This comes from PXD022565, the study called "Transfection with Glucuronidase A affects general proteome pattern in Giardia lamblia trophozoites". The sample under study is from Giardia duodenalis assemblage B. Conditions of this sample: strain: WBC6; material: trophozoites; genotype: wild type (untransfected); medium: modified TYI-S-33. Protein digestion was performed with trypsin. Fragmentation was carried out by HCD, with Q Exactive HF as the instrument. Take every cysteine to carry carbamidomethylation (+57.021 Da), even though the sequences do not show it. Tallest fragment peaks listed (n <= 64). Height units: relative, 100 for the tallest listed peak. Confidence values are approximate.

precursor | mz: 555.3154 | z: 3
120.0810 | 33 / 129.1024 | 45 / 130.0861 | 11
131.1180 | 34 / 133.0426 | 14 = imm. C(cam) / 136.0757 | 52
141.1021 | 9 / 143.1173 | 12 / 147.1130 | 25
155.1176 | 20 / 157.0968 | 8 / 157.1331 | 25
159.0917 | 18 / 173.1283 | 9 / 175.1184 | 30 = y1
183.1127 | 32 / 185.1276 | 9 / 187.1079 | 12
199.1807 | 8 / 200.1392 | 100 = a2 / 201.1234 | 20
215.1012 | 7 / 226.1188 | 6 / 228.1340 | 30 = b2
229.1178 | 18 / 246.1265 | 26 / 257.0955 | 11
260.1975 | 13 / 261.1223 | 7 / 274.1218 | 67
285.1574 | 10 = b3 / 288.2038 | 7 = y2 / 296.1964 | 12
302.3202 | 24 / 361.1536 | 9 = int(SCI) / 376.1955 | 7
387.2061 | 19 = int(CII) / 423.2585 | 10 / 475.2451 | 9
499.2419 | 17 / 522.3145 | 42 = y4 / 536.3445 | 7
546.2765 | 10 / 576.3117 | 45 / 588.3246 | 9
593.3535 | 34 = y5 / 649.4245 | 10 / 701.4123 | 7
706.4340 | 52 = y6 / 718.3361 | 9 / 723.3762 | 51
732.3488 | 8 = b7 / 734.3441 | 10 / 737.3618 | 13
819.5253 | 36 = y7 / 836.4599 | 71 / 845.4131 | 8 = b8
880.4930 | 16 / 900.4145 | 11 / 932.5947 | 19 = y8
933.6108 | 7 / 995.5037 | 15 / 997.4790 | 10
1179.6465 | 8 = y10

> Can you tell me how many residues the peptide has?
Residue count: 15.

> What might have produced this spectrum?
1. NIGVTSCIIIAPHLR (prob. 0.99)

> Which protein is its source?
PPi-type phosphoenolpyruvate carboxykinase lobe 2 domain-containing protein (QR46_1207, A0A132NXJ2), residues 336 to 350.

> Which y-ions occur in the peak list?
y1, y2, y4, y5, y6, y7, y8 and y10.

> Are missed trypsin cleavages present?
Count: 0.